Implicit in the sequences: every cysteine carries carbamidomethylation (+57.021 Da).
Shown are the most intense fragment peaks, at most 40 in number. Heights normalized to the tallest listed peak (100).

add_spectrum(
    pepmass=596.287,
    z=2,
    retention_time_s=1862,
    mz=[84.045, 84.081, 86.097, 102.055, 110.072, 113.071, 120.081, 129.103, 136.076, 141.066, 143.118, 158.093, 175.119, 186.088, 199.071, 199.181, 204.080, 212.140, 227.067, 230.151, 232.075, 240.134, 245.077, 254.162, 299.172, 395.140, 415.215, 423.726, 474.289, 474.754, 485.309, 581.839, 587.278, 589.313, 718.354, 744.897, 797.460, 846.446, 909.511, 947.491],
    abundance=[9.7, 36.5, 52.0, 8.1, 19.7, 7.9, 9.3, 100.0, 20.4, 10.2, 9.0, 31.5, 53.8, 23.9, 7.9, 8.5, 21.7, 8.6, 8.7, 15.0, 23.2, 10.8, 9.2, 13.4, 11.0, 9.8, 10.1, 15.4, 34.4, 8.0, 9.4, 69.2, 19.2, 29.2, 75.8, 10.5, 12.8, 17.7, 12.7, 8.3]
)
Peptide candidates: {"EDTKEDWLR": "99%"}
Calculated mass: 1190.5568 Da
Intensity explained: 51%
Cleavages seen: 6 of 8
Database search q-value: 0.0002
Order not fixed by the main ion series: E1-D2, W7-L8
Interpreted peaks:
* 175.12 = y1
* 474.29 = y3
* 589.31 = y4
* 718.35 = y5
* 846.45 = y6
* 423.73 = y6++
* 947.49 = y7
* 245.08 = b2
* 158.09 = y1-NH3
* 415.22 = y6-NH3++
* 227.07 = b2-H2O
* 102.06 = a1
* 587.28 = prec-H2O++
* 212.14 = internal TK-H2O
* 230.15 = internal TK
* 84.05 = imm. E-H2O
* 84.08 = imm. K-NH3
* 86.10 = imm. L/I

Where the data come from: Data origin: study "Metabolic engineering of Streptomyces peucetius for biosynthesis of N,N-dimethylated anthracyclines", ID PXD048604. Sample: Streptomyces peucetius subsp. caesius. Digestion protease: trypsin. Fragmentation: HCD; instrument: Q Exactive HF.